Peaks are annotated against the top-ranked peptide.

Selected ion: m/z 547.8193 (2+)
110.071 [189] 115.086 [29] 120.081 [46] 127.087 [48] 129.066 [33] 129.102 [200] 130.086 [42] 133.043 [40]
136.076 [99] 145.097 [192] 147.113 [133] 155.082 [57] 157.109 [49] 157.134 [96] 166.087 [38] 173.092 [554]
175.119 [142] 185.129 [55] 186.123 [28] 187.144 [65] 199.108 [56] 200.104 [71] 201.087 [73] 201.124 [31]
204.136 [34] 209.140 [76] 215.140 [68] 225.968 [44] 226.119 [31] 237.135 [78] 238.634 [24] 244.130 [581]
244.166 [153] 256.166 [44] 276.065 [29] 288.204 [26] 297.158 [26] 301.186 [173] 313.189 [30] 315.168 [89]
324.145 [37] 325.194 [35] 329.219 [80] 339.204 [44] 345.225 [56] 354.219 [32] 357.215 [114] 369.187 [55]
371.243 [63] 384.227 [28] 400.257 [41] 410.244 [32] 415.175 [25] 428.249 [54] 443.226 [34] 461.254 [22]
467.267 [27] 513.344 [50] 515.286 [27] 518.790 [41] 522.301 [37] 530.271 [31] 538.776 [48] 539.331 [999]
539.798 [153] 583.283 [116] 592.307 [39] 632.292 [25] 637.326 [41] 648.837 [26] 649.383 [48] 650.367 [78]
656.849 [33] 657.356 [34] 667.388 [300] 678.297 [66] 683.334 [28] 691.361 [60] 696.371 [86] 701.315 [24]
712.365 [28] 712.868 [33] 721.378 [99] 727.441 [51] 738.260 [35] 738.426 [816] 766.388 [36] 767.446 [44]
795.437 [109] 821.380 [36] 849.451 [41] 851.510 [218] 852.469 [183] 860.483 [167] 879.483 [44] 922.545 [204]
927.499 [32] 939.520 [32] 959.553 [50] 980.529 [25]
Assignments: {"y1": 175.119, "y3": 371.243, "y5": 539.331, "y6": 667.388, "y7": 738.426, "y8": 851.510, "y9": 922.545, "b2": 173.092, "b3": 244.130, "b4": 357.215, "b5": 428.249, "y1-18": 157.109, "y3-17": 354.219, "y5-17": 522.301, "y6-17": 650.367, "b2-18": 155.082, "b3-18": 226.119, "b4-18": 339.204, "b5-18": 410.244, "a2": 145.097, "a4": 329.219, "a5": 400.257, "internal-AI-28": 157.134, "internal-AI": 185.129, "internal-AQ": 200.104, "internal-AAI": 256.166, "internal-AQP": 297.158, "internal-IAQ": 313.189, "internal-AIAQ": 384.227}
Rank 1: TAAIAQPAPVR
Match probability: 99%
Elemental formula: C48H83N15O14
Intensity explained: 54%
Cleavages seen: 7 of 10
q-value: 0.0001
Neutral mass: 1093.624 Da
Order not fixed by the main ion series: T1-A2, P7-A8, P9-V10

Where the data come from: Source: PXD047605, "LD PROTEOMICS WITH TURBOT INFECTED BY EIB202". The biological material was derived from Scophthalmus maximus. Sample details: material: liver lipid droplets; time: 48 hours post-injection; treatment: PBS injection (control). Protein digestion was performed with trypsin. How were the spectra acquired? On Q Exactive HF, using HCD.